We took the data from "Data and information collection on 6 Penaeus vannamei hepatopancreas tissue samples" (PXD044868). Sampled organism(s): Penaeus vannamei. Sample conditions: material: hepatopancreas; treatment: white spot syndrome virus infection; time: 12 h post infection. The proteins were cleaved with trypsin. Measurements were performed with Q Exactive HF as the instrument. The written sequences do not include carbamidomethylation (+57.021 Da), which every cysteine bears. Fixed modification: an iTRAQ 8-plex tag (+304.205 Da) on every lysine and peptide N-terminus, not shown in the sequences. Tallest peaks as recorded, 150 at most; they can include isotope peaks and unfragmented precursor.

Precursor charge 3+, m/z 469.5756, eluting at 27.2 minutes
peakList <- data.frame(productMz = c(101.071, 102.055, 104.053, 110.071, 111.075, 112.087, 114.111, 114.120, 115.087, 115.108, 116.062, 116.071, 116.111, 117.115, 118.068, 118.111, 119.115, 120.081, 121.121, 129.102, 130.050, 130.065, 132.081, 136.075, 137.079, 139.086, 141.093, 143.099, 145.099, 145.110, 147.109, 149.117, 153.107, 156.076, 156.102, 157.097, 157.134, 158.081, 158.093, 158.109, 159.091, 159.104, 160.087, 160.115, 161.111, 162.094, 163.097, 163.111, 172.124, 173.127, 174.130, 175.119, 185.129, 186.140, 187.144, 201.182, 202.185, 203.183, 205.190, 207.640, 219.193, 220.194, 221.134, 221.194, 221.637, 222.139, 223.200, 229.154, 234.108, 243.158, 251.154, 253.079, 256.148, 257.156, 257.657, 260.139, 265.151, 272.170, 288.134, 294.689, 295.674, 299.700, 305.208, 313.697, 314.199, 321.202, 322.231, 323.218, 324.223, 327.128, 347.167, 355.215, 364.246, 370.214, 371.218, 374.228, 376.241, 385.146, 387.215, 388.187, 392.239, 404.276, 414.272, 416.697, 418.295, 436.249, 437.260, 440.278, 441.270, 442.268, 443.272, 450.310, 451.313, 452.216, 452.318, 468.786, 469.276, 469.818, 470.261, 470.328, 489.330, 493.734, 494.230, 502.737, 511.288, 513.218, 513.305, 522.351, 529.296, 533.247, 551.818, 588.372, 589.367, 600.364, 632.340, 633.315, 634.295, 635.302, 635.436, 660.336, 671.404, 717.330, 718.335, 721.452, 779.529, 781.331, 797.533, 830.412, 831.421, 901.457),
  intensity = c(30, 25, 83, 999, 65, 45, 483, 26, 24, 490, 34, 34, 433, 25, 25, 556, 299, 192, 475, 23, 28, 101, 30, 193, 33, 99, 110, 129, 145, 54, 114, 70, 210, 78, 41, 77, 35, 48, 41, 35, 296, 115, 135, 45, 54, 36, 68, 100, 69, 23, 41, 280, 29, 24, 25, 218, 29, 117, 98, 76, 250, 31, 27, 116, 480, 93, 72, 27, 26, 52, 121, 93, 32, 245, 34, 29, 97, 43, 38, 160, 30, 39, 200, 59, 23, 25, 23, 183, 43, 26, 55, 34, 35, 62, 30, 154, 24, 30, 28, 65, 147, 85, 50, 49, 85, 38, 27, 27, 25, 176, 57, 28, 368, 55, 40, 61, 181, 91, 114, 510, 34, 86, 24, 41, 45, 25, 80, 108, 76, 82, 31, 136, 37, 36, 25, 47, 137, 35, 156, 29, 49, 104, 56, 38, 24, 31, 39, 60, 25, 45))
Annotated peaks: y1 = 175.12, y3 = 347.17, y4 = 533.25, y5 = 634.30, y6 = 781.33, b1 = 442.27, b1^2 = 221.64, b2 = 513.31, b2^2 = 257.16, b3^2 = 313.70, b4^2 = 387.22, y1-NH3 = 158.09, y6-CH4SO = 717.33, y7-CH4SO = 830.41, a1 = 414.27, Imm-M = 104.05, Imm-H = 110.07, Imm-R-NH3 = 112.09, Imm-W = 159.09, tag reporter = 114.11, tag reporter = 114.12, tag reporter = 115.11, tag reporter = 116.11, tag reporter = 117.12, tag reporter = 118.11, tag reporter = 119.12, tag reporter = 121.12, Imm-H M+1 = 111.08, b1^2 M+1 = 222.14, b2^2 M+1 = 257.66, b3^2 M+1 = 314.20, b1 M+1 = 443.27, y5 M+1 = 635.30, y6-CH4SO M+1 = 718.34, y7-CH4SO M+1 = 831.42
Best match: HALM[Oxidation]TWGDR (0.99)
Elemental formula: C54[13C]7H95N18[15N]O17S | Theoretical neutral mass: 1405.7079 Da | Error: -2.1 ppm | Backbone bonds with an ion: 7 of 8 | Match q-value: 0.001 | Taxon: Penaeus vannamei | Order taken from the database: G7-D8